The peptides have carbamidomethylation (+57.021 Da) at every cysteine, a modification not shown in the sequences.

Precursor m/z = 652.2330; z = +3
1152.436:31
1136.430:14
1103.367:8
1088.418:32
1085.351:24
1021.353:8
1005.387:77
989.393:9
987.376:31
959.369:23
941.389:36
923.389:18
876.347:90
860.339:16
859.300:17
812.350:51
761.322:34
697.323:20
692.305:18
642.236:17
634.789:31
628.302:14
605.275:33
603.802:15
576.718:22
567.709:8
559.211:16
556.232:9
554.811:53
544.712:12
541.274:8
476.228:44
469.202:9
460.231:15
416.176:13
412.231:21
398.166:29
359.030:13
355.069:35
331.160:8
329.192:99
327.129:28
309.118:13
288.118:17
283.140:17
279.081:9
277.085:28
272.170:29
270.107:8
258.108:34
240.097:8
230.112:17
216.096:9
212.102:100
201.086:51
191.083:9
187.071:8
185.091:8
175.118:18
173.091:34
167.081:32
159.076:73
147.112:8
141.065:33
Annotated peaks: 141.065 (b2-H2O), 159.076 (b2), 173.091 (internal AE-CO), 175.118 (y1), 187.071 (internal EG), 201.086 (internal AE), 212.102 (b3-H2O), 216.096 (internal GAS), 230.112 (b3), 240.097 (internal AEG-H2O), 258.108 (internal AEG), 270.107 (internal SAE-H2O), 272.170 (y2), 277.085 (internal M[+15.9949]E), 279.081 (internal MM[+15.9949]), 288.118 (internal SAE), 329.192 (y3), 398.166 (b5-H2O), 412.231 (y4-CH4SO), 416.176 (b5), 469.202 (b6-H2O), 476.228 (y4), 541.274 (y5-CH4SO), 556.232 (b7-H2O), 576.718 (y10-H3PO4²⁺), 605.275 (y5), 628.302 (y6-CH4SO), 642.236 (y11-H3PO4²⁺), 692.305 (y6), 761.322 (y7-H3PO4), 859.300 (y7), 876.347 (y8-H3PO4), 1005.387 (y9-H3PO4), 1085.351 (y9-H2O), 1103.367 (y9), 1152.436 (y10-H3PO4)
Proposed peptide: ASAEGASMM[+15.9949]EDS[+79.9663]SEM[+15.9949]GPR - favoured, 75%; alternatively ASAEGASM[+15.9949]MEDS[+79.9663]SEM[+15.9949]GPR - outside chance, 20%
Positional isomers that this scan does not fully resolve.

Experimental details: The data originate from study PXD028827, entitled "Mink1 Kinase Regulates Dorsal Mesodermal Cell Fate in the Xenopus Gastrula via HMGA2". Species of origin: Xenopus tropicalis. Recorded for this sample: material: whole embryo lysate, soluble fraction; genotype: mink1 crispant; treatment: Cas9 with mink1 sgRNA injection; time: stage 11.5. Instrument for these spectra: LTQ Orbitrap Elite.